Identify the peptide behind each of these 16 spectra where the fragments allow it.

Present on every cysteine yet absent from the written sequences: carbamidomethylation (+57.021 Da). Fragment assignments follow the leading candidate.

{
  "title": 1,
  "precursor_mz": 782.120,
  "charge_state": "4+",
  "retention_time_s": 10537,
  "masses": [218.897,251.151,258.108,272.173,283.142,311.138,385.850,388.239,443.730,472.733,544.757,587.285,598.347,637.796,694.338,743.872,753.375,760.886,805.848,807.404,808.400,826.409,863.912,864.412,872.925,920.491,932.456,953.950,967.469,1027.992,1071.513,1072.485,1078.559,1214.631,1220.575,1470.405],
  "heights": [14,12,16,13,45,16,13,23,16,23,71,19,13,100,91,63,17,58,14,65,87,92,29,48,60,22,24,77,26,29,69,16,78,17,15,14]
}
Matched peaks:
y3 388.239
y8 3+ 283.142
y9 2+ 472.733
y11 2+ 544.757
y12 2+ 637.796
y13 2+ 694.338
y14 2+ 743.872
y15 2+ 808.400
y16 2+ 872.925
y18 2+ 1027.992
b9 2+ 443.730
b11 1071.513
y16-H2O 2+ 863.912
y16-NH3 2+ 864.412
internal-FY 311.138
Proposed sequence: FSSHVGGTLGQFYQ[Deamidated]EVLWGSPAASDDGRR
Assignment confidence: 0.75
Close rivals: FSSHVGGTLGQFYQEVLWGSPAASDDGRR via the M+1 peak - 0.10

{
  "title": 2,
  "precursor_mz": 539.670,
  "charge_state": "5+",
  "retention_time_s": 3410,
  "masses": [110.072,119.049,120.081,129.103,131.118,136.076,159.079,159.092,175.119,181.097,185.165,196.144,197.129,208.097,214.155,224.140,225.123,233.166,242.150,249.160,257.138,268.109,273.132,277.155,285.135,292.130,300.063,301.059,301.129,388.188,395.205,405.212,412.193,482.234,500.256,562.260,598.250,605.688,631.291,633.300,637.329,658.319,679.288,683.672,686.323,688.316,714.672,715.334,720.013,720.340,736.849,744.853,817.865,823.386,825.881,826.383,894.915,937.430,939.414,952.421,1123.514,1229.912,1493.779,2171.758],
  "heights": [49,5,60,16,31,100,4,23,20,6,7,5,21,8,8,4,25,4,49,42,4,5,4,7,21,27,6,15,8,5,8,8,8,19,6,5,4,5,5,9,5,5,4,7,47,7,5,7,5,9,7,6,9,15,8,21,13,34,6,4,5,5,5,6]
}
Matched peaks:
y1 175.119
y3 395.205
y4 482.234
y6 686.323
y7 823.386
y7 2+ 412.193
y8 937.430
y9 1123.514
y9 2+ 562.260
y13 2+ 825.881
b2 242.150
y11-NH3 2+ 679.288
b2-H2O 224.140
b2-NH3 225.123
a2 214.155
internal-LY-CO 249.160
internal-FH-CO 257.138
internal-LY 277.155
internal-FH 285.135
internal-YQ 292.130
internal-HY 301.129
internal-QLY 405.212
Imm-H 110.072
Imm-F 120.081
Imm-Y 136.076
Imm-W 159.092
y13 2+ 13C 826.383
Proposed sequence: LQLYQLFHYLNHWNHFGSGYR via the M+1 peak
Assignment confidence: 0.85

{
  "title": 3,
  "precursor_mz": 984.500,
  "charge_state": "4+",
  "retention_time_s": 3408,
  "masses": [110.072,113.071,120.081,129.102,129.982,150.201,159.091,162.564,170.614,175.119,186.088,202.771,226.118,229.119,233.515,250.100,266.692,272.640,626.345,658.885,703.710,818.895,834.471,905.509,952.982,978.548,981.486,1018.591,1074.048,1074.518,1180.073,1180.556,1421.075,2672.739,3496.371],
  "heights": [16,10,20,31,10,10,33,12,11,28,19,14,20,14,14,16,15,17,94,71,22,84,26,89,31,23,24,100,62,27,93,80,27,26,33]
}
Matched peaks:
y1 175.119
y5 626.345
y18 2+ 952.982
y19 2+ 981.486
y21 2+ 1074.518
y23 2+ 1180.556
b8 834.471
b9 905.509
b10 1018.591
internal-QG 186.088
internal-PQ 226.118
Imm-H 110.072
Imm-W 159.091
Proposed sequence: LPQPEAVVALLQGMQPDGEGPVAPGGWHN[Deamidated]GPHAPWAPR
Assignment confidence: 0.55
Close rivals: LPQPEAVVALLQGMQPDGEGPVAPGGWHNGPHAPWAPR via the M+1 peak - 0.05

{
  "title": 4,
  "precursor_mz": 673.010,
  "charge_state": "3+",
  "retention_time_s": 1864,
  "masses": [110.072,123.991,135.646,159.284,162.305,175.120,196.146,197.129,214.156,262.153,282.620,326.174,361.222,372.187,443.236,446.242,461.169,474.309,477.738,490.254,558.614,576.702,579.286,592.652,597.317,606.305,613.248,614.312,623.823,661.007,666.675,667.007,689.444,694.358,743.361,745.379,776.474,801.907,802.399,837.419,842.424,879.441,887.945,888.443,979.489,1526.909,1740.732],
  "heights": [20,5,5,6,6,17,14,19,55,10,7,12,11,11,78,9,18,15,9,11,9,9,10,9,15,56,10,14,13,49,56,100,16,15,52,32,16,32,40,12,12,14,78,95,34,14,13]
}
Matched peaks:
y1 175.120
y4 443.236
y5 606.305
y6 743.361
y6 2+ 372.187
y7 842.424
y8 979.489
y8 2+ 490.254
y10 2+ 597.317
y12 2+ 694.358
y14 2+ 801.907
y15 2+ 837.419
y15 3+ 558.614
y16 2+ 887.945
y16-NH3 2+ 879.441
b3-H2O 326.174
b11-H2O 2+ 579.286
parent-H2O 3+ 667.007
Imm-H 110.072
y16 2+ 13C 888.443
Proposed sequence: Q[Deamidated]LTANTGHTIHVHYPGNR
Assignment confidence: 0.75
Close rivals: QLTANTGHTIHVHYPGNR via the M+1 peak - 0.20

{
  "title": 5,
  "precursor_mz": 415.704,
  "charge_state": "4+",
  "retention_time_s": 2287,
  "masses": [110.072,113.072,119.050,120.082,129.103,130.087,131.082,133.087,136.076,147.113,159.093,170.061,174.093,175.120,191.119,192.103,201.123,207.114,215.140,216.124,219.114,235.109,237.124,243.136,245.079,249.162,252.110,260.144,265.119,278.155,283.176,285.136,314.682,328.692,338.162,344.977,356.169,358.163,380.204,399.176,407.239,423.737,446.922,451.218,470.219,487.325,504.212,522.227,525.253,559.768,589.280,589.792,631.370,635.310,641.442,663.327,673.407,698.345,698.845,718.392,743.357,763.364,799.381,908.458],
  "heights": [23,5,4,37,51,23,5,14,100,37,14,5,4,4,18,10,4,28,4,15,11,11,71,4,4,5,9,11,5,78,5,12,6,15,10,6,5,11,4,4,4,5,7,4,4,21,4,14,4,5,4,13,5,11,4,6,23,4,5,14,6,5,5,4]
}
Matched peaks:
y1 147.113
y2 278.155
y4 522.227
y5 635.310
y11 2+ 698.345
b2 265.119
y1-H2O 129.103
y1-NH3 130.087
y2-H2O 260.144
y4-H2O 504.212
y7-H2O 908.458
a2 237.124
internal-AF-CO 191.119
internal-YA-CO 207.114
internal-LE-CO 215.140
internal-AF 219.114
internal-YA 235.109
internal-LE 243.136
internal-ED 245.079
internal-HN 252.110
internal-FH 285.136
internal-LED 358.163
internal-HNK 380.204
internal-AFHN 470.219
Imm-H 110.072
Imm-F 120.082
Imm-Y 136.076
y11 2+ 13C 698.845
Proposed sequence: TYAFHNKYLEDMK
Assignment confidence: 0.99

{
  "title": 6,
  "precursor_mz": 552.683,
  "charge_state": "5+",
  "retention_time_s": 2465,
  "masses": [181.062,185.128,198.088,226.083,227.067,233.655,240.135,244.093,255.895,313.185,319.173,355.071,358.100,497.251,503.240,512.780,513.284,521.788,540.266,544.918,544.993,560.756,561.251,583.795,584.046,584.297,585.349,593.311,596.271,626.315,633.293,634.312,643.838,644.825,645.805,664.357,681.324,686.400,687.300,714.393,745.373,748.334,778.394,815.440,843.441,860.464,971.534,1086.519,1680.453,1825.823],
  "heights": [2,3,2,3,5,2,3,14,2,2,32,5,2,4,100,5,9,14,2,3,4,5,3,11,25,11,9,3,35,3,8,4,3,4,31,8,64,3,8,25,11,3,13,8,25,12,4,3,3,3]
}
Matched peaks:
y3 319.173
y6 633.293
y9 2+ 503.240
y10 2+ 560.756
y11 2+ 596.271
y12 2+ 645.805
y13 2+ 681.324
y14 2+ 745.373
y14 3+ 497.251
y15 3+ 540.266
b2 185.128
b3 313.185
internal-QD 244.093
internal-PRLFA 585.349
internal-PRLFAE 714.393
Proposed sequence: AIQDPRLFAEEKAVADTRDQADGSR
Assignment confidence: 0.99

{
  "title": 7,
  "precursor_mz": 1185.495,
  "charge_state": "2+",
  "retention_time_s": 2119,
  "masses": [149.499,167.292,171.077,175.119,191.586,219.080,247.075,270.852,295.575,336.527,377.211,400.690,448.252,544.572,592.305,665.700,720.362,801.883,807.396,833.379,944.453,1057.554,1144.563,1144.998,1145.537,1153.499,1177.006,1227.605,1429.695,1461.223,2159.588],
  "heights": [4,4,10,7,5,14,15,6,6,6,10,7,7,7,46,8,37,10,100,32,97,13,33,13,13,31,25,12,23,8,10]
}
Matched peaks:
y1 175.119
y3 377.211
y4 448.252
y6 592.305
y7 720.362
y8 807.396
y9 944.453
y11 1144.563
y16 2+ 833.379
b2 247.075
y12-CH4SO 1227.605
y14-CH4SO 1429.695
a2 219.080
parent-CH4SO 2+ 1153.499
Proposed sequence: DMLDDDGDTTM[Oxidation]SLHSQGSATTR
Assignment confidence: 0.99

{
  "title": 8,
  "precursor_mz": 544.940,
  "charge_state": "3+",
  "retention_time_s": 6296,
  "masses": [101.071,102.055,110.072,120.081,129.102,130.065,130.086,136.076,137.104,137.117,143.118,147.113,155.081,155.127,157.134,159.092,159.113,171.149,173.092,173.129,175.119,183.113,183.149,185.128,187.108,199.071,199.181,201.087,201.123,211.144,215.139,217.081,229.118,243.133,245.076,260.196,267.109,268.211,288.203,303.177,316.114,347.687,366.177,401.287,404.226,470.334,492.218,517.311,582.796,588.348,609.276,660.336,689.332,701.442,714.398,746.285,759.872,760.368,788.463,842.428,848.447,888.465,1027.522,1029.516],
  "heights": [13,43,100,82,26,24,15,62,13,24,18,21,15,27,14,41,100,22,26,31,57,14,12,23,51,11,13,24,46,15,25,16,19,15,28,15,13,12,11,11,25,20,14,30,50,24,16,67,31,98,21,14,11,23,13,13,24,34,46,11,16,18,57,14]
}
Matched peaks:
y1 175.119
y2 303.177
y3 404.226
y4 517.311
y5 588.348
y7 788.463
b2 187.108
b7 746.285
a2 159.113
internal-EDA 316.114
Imm-Q 101.071
Imm-E 102.055
Proposed sequence: SVEDAQ[Deamidated]DVSLALTQR
Assignment confidence: 0.99

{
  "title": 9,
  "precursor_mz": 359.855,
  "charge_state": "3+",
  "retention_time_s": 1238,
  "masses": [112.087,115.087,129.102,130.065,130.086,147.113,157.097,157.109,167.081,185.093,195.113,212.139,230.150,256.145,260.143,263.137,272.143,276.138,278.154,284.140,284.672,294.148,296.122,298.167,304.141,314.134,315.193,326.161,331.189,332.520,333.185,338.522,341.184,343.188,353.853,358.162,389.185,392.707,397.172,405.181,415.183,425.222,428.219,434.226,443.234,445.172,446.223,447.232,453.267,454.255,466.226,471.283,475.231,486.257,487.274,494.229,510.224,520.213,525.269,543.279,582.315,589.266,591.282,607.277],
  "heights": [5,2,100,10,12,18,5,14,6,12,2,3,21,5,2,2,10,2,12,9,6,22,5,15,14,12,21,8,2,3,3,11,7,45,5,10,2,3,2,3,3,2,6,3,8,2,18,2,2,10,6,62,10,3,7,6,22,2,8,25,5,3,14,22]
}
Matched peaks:
y1 147.113
y2 294.148
y4 510.224
y5 607.277
y5 2+ 304.141
b2 343.188
b3 471.283
b4 2+ 284.672
b6 2+ 392.707
b7 2+ 466.226
y1-H2O 129.102
y1-NH3 130.086
y2-CH4SO 230.150
y2-H2O 276.138
y3-H2O 405.181
y4-CH4SO 446.223
y5-CH4SO 543.279
y5-H2O 589.266
y5-CH4SO 2+ 272.143
b2-NH3 326.161
b3-NH3 454.255
a2 315.193
parent-CH4SO 3+ 338.522
parent-H2O 3+ 353.853
internal-PS-CO 157.097
internal-PS-H2O 167.081
internal-PS 185.093
internal-PSE-H2O 296.122
internal-PSE 314.134
Imm-R-NH3 112.087
Proposed sequence: RWKPSEM[Oxidation]K
Assignment confidence: 0.99

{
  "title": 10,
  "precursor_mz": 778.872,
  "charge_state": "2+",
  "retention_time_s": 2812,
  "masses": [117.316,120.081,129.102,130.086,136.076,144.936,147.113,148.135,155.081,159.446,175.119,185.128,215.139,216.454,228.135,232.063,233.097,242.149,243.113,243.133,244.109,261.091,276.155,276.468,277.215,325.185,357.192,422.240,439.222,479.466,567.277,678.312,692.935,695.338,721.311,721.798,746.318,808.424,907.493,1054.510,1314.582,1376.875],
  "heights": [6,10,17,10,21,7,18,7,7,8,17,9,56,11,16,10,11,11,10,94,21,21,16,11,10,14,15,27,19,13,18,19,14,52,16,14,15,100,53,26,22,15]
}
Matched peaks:
y1 147.113
y2 276.155
y3 439.222
y4 567.277
y5 695.338
y6 808.424
y7 907.493
y8 1054.510
y10 1314.582
b2 243.133
y1-H2O 129.102
y1-NH3 130.086
y5-NH3 678.312
a2 215.139
internal-EM-CO 233.097
internal-IQ 242.149
internal-EM 261.091
Imm-Y 136.076
Proposed sequence: LEMEM[Oxidation]VIQQYEK
Assignment confidence: 0.95

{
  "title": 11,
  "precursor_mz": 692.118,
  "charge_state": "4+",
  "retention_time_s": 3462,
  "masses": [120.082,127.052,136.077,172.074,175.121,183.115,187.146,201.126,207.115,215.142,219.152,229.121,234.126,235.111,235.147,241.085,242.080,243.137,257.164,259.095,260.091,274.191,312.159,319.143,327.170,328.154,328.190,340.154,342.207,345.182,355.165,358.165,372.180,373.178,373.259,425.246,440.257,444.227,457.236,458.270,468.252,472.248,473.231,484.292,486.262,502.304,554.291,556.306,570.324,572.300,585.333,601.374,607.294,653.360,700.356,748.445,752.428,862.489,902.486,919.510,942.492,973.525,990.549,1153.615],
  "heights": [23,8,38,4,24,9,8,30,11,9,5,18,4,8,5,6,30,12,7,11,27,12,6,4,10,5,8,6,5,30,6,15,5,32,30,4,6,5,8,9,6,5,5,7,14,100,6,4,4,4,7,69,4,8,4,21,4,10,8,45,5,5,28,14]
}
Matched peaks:
y1 175.121
y2 274.191
y3 373.259
y4 502.304
y5 601.374
y6 748.445
y7 862.489
y8 919.510
y9 990.549
y10 1153.615
b3 260.091
b4 373.178
b5 486.262
b6 585.333
b7 700.356
b9 942.492
y2-NH3 257.164
y4-H2O 484.292
y8-NH3 902.486
y9-NH3 973.525
b2-H2O 127.052
b3-H2O 242.080
b4-H2O 355.165
b5-H2O 468.252
a4 345.182
internal-GN 172.074
internal-VT-H2O 183.115
internal-TL-CO 187.146
internal-VT 201.126
internal-YA-CO 207.115
internal-TL 215.142
internal-DI 229.121
internal-YA 235.111
internal-EE-H2O 241.085
internal-LE 243.137
internal-EE 259.095
internal-GNF 319.143
internal-IVD 328.190
internal-DLE-H2O 340.154
internal-DII 342.207
internal-DLE 358.165
internal-LEE 372.180
internal-VDLE 457.236
internal-TLEE 473.231
Imm-F 120.082
Imm-Y 136.077
Proposed sequence: GSDIIVDLEVTLEEVYAGNFVEVVR
Assignment confidence: 0.99

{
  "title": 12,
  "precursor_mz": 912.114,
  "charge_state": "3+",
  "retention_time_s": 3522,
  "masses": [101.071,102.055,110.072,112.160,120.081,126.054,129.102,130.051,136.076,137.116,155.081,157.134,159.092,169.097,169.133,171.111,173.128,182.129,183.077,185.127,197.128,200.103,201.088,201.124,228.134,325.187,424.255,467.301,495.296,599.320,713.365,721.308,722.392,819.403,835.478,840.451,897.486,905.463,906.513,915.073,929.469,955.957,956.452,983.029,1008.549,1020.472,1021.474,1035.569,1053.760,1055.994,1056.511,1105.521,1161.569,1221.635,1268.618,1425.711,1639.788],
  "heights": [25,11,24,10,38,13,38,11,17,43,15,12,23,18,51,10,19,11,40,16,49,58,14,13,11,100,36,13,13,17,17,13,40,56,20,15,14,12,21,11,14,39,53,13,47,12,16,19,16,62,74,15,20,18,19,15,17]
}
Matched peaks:
y7 722.392
y8 835.478
y9 906.513
y10 1035.569
y11 1221.635
y13 1425.711
y13 2+ 713.365
y15 2+ 819.403
y18 2+ 955.957
y19 2+ 1020.472
y20 2+ 1055.994
y21 2+ 1105.521
b2 200.103
b2-NH3 183.077
internal-LGG 228.134
internal-QPV 325.187
internal-PVQV 424.255
Imm-Q 101.071
Imm-E 102.055
Imm-F 120.081
Imm-Y 136.076
Imm-W 159.092
y18 2+ 13C 956.452
Proposed sequence: AQPVQVAEGSEPDGFWEALGGKAAYR via the M+1 peak
Assignment confidence: 0.90

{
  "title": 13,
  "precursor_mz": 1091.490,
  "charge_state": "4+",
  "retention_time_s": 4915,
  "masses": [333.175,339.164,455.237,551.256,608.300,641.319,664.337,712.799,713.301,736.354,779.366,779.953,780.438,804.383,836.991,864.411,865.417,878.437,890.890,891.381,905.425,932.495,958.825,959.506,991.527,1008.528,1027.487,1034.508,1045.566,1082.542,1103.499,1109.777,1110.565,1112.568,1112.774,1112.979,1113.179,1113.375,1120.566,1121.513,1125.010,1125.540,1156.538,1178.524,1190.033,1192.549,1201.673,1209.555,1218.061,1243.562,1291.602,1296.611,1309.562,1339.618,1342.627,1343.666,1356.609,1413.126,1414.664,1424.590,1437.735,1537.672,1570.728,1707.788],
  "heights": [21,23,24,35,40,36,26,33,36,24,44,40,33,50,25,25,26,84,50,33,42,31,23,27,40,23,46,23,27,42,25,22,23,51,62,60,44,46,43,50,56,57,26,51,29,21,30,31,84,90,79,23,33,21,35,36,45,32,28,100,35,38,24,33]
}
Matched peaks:
y3 333.175
y5 608.300
y6 736.354
y7 864.411
y8 1027.487
y9 1156.538
y10 1243.562
y11 1342.627
y13 1570.728
y14 1707.788
y19 2+ 1125.010
y21 2+ 1218.061
y22 2+ 1291.602
y24 2+ 1413.126
b4 455.237
b5 641.319
b6 804.383
b7 905.425
b9 1121.513
b10 1178.524
b11 1309.562
b12 1424.590
b12 2+ 712.799
b13 1537.672
b15 2+ 890.890
b31 3+ 1209.555
b9-H2O 1103.499
b12 2+ 13C 713.301
y7 13C 865.417
Proposed sequence: AFVHWYTSEGMDINEFGEAENNIHDLVSEYQQFQDAK via the M+1 peak
Assignment confidence: 0.90

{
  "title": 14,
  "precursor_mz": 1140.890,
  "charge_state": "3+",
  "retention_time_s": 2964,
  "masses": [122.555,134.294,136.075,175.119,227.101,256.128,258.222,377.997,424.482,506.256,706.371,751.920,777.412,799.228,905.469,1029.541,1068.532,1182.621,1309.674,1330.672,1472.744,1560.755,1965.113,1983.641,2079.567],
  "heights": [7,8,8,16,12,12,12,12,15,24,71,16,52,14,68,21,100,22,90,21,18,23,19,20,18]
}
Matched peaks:
y1 175.119
y4 506.256
y6 706.371
y7 777.412
y8 905.469
y9 1068.532
y12 1309.674
y13 1472.744
b3-H2O 256.128
internal-PE 227.101
Imm-Y 136.075
Proposed sequence: SSVPEIPHANGLVSVDEESYGALYQATVETTR via the M+1 peak
Assignment confidence: 0.50
Close rivals: SSVPEIPHAN[Deamidated]GLVSVDEESYGALYQATVETTR - 0.35

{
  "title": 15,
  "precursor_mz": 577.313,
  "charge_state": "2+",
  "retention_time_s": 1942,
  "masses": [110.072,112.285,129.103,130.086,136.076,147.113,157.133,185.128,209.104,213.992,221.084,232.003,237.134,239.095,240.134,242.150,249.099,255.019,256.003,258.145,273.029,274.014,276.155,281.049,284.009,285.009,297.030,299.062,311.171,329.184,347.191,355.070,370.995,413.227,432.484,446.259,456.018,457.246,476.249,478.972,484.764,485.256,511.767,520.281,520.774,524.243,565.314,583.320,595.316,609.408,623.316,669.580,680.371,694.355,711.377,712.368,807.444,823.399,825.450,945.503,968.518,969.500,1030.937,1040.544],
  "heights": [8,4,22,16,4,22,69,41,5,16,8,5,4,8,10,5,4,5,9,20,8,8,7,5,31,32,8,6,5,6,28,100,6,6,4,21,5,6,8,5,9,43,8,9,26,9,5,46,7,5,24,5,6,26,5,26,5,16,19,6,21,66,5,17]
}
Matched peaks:
y1 147.113
y2 276.155
y3 347.191
y4 446.259
y5 583.320
y6 712.368
y7 825.450
y7 2+ 413.227
y9 969.500
y9 2+ 485.256
y10 1040.544
y10 2+ 520.774
b2 185.128
b3 242.150
b4 329.184
b8 807.444
y1-H2O 129.103
y1-NH3 130.086
y2-H2O 258.145
y5-H2O 565.314
y6-H2O 694.355
y9-H2O 2+ 476.249
y10-H2O 2+ 511.767
b4-H2O 311.171
a2 157.133
internal-HV 237.134
Imm-H 110.072
Proposed sequence: LAGSLQ[Deamidated]HVAEK
Assignment confidence: 0.99

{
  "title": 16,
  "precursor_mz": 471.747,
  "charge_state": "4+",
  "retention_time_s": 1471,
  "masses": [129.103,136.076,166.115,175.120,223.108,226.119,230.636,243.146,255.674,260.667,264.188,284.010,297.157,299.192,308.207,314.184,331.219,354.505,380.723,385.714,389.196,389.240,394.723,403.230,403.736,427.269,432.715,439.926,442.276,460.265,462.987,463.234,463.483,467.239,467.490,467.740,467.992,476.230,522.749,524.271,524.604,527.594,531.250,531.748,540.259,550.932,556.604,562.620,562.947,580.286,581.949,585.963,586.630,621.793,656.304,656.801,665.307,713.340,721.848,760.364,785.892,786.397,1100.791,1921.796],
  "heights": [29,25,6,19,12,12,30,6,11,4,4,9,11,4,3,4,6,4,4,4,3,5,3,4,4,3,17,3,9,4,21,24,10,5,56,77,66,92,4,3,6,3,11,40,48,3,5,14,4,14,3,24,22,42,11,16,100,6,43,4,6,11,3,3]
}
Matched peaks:
y1 175.120
y2 331.219
y2 2+ 166.115
y3 460.265
y3 2+ 230.636
y6 2+ 389.196
y7 2+ 432.715
y8 2+ 476.230
y9 2+ 540.259
y10 2+ 621.793
y11 2+ 665.307
y12 2+ 721.848
y13 2+ 785.892
y13 3+ 524.271
y15 3+ 585.963
b3 314.184
b4 442.276
b7 2+ 403.230
y6-NH3 760.364
y9-H2O 2+ 531.250
y9-NH3 2+ 531.748
y11-H2O 2+ 656.304
y11-NH3 2+ 656.801
y12-NH3 2+ 713.340
b3-NH3 297.157
b7-NH3 2+ 394.723
parent-H2O 4+ 467.239
parent-NH3 4+ 467.490
internal-NK 243.146
internal-ANKI 427.269
Imm-Y 136.076
b7 2+ 13C 403.736
parent-NH3 4+ 13C 467.740
parent-NH3 4+ 13C2 467.992
y13 3+ 13C 524.604
Proposed sequence: KANKISYQSSSTEERR
Assignment confidence: 0.95

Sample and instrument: organism=Homo sapiens. Peptides were generated by digestion with trypsin. Note that fragmentation was by HCD.